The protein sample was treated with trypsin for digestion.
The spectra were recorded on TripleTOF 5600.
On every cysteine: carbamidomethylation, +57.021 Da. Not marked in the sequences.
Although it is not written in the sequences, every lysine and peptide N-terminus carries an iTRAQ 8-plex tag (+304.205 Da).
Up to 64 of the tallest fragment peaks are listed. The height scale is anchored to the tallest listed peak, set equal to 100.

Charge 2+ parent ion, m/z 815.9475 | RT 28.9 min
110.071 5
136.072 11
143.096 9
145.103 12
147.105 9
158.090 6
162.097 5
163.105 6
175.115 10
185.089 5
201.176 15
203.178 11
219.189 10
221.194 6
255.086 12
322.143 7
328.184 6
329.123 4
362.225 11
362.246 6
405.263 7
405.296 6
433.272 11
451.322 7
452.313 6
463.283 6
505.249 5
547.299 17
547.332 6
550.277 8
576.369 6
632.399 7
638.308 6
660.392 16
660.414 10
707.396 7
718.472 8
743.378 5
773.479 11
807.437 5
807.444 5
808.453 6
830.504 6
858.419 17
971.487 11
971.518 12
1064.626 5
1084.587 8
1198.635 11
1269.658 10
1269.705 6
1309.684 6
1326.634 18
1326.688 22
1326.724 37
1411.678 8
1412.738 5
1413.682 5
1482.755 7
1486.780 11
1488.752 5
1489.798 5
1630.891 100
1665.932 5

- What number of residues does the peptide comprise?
  Residue count: 13.

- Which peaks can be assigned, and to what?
  858.419	y8
971.487	y9 +L
1084.587	y10 +L
1198.635	y11 +N
1269.658	y12 +A
433.272	b2 +GA
660.392	b4 +NL
773.479	b5 +L
830.504	b6 +G
158.090	y1-NH3
632.399	a4
807.437	p-NH3++
1630.891	p

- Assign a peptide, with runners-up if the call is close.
  GANLLGYAYGTAR
Posterior probability: 0.99
Alternative assignments: none

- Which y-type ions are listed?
  y8, y9, y10, y11 and y12.